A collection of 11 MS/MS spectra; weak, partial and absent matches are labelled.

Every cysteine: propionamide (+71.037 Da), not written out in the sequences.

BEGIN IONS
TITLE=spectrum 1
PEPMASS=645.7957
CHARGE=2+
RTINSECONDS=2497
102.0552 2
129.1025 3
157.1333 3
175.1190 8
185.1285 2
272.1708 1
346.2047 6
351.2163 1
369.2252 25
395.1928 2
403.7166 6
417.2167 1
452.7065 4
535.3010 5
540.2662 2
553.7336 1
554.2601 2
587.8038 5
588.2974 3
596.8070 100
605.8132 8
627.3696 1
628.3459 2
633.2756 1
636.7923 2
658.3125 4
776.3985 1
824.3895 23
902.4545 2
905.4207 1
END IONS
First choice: unassigned
Precursor neutral mass: 1289.577 Da

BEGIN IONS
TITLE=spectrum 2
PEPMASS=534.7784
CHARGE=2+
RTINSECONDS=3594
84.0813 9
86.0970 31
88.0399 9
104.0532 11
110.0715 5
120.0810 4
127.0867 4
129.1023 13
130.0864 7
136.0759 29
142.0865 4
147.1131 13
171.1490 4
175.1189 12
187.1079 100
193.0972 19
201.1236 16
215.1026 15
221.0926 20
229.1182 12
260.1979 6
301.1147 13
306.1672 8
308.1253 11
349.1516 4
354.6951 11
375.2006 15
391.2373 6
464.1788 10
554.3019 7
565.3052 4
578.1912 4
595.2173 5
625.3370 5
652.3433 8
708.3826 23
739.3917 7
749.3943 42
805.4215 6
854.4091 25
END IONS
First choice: GYVPSNYIR
Match probability: 90%
Mods: none
Backbone bonds with an ion: 5 of 8
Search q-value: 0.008
Organism: Homo sapiens
Precursor neutral mass: 1067.542 Da
Identified fragments: 86.0970 (imm(L/I)); 136.0759 (imm(Y)); 175.1189 (y1); 193.0972 (a2); 221.0926 (b2); 375.2006 (y6++); 565.3052 (y4); 652.3433 (y5); 749.3943 (y6)

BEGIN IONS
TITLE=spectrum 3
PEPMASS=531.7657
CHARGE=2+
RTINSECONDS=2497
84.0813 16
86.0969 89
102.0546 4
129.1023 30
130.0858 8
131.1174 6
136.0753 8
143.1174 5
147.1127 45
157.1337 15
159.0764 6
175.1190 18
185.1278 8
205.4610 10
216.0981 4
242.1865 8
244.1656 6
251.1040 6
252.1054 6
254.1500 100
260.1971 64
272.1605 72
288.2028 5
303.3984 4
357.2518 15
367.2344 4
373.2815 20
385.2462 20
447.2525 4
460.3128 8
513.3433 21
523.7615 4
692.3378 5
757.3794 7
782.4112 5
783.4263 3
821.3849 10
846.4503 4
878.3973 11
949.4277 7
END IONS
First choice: LAGENMTGAAK
Match probability: 90%
Mods: none
Backbone bonds with an ion: 6 of 10
Precursor neutral mass: 1061.517 Da
Identified fragments: 84.0813 (imm(K-NH3)); 86.0969 (imm(L/I)); 102.0546 (imm(E)); 129.1023 (y1-H2O); 130.0858 (y1-NH3); 147.1127 (y1); 157.1337 (a2); 185.1278 (b2); 272.1605 (y3-NH3); 447.2525 (y5); 692.3378 (y7); 821.3849 (y8); 878.3973 (y9); 949.4277 (y10)

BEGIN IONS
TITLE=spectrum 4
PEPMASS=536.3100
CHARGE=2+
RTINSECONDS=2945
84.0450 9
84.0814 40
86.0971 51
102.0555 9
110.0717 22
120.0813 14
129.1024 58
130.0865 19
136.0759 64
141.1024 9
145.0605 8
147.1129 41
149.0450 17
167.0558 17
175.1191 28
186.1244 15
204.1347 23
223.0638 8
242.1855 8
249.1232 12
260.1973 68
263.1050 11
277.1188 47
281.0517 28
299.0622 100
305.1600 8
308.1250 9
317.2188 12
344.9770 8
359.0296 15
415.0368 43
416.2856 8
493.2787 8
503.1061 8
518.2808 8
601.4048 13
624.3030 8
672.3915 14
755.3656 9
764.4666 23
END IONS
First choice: not identified
Precursor neutral mass: 1070.605 Da

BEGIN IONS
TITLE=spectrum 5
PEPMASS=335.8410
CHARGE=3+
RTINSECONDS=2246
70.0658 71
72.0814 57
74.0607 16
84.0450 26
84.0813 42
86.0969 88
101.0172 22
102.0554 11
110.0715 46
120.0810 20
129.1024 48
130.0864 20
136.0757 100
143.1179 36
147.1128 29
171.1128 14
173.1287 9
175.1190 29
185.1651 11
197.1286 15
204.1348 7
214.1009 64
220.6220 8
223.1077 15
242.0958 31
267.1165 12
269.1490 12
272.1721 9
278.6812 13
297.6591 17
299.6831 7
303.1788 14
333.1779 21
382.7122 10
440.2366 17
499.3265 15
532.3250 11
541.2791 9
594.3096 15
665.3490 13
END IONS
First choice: SYLTTHQR
Match probability: 40%
Precursor neutral mass: 1004.501 Da
Identified fragments: 74.0607 (imm(T)); 84.0450 (imm(Q-NH3)); 86.0969 (imm(L/I)); 110.0715 (imm(H)); 136.0757 (imm(Y)); 175.1190 (y1); 220.6220 (y3++); 223.1077 (a2); 303.1788 (y2); 440.2366 (y3); 541.2791 (y4)

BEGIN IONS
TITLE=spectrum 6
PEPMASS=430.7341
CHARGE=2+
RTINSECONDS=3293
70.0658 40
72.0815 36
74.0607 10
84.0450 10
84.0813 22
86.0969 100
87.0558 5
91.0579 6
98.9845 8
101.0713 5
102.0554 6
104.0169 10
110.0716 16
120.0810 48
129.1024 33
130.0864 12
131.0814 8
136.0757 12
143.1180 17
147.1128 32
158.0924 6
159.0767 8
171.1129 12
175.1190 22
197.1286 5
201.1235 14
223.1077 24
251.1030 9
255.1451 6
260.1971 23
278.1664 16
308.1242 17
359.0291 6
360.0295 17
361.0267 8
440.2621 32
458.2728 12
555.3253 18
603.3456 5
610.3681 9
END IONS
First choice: SYGIPAPR
Match probability: 55%
Other possibilities: SAFPPSVR (10%)
Precursor neutral mass: 859.454 Da
Identified fragments, taking the likeliest candidate: 70.0658 (imm(P)); 86.0969 (imm(L/I)); 136.0757 (imm(Y)); 158.0924 (y1-NH3); 175.1190 (y1); 223.1077 (a2); 251.1030 (b2); 255.1451 (y2-NH3); 308.1242 (b3); 440.2621 (y4); 610.3681 (y6)

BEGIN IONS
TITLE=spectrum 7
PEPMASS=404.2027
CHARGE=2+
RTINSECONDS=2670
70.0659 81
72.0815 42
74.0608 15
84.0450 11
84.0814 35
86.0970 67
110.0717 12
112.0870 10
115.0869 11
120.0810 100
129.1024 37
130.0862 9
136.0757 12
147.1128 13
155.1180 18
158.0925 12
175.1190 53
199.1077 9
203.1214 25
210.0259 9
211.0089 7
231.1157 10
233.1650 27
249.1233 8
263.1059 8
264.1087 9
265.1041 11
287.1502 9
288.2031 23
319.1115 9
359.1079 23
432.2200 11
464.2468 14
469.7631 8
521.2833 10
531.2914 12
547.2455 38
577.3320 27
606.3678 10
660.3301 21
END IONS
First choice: no reliable match
Precursor neutral mass: 806.391 Da

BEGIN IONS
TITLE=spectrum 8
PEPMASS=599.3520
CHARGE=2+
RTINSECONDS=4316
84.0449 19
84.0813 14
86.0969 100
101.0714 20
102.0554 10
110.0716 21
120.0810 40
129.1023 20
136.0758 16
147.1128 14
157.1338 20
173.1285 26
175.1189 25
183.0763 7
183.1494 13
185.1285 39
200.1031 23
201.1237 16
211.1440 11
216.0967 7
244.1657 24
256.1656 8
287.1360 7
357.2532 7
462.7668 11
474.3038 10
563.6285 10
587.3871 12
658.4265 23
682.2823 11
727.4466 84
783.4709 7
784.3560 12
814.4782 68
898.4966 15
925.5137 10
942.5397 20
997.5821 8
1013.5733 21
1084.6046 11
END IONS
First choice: LSVDANLQIPK
Match probability: 90%
Mods: none
Backbone bonds with an ion: 7 of 10
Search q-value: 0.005
Organism: Homo sapiens
Precursor neutral mass: 1196.689 Da
Identified fragments: 84.0449 (imm(Q-NH3)); 84.0813 (imm(K-NH3)); 86.0969 (imm(L/I)); 101.0714 (imm(Q)); 129.1023 (y1-H2O); 147.1128 (y1); 173.1285 (a2); 201.1237 (b2); 244.1657 (y2); 357.2532 (y3); 783.4709 (y7); 898.4966 (y8); 997.5821 (y9); 1084.6046 (y10)

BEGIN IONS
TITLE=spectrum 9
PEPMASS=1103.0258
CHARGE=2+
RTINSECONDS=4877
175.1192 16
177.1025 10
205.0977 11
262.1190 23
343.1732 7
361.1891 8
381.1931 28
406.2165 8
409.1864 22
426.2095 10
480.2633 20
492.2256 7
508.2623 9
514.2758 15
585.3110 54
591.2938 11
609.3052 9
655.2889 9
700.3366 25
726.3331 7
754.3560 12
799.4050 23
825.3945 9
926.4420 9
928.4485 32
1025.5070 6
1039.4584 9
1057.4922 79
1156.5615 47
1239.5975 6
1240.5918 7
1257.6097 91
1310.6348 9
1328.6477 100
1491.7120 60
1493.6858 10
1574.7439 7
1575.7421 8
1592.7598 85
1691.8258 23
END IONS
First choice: no confident match
Precursor neutral mass: 2204.037 Da

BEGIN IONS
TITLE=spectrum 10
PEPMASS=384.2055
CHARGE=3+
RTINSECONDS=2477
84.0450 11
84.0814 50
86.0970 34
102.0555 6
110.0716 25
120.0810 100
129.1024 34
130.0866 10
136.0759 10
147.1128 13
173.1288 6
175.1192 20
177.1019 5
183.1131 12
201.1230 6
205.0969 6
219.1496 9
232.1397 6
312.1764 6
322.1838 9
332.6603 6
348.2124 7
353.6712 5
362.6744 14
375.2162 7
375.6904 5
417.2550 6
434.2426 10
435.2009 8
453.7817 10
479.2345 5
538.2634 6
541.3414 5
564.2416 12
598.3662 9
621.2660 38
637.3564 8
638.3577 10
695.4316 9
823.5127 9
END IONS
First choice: EGPGRPPLDGR
Match probability: 65%
Precursor neutral mass: 1149.595 Da
Identified fragments: 84.0450 (imm(E-H2O)); 86.0970 (imm(L/I)); 102.0555 (a1); 175.1192 (y1); 232.1397 (y2); 322.1838 (y9+++); 434.2426 (y8++); 479.2345 (b5-H2O)

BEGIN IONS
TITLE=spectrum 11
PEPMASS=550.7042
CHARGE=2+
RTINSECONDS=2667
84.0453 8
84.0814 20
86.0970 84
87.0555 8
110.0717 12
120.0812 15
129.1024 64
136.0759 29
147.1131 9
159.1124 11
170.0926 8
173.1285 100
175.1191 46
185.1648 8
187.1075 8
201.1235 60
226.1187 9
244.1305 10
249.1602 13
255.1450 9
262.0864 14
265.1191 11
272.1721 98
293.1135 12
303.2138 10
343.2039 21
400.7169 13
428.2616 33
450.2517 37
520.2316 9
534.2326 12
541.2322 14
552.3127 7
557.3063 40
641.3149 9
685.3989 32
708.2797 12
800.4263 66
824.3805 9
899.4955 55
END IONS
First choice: unidentified
Precursor neutral mass: 1099.394 Da

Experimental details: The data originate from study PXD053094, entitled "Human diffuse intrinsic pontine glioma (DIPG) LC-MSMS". organism=Homo sapiens. Conditions of this sample: material: anti-Flag immunoprecipitate from whole-cell lysate; extract: Flag affinity pull-down, SDS-PAGE gel bands. Protease for the digest: trypsin. Tandem mass spectra were obtained on Q Exactive HF by means of HCD fragmentation.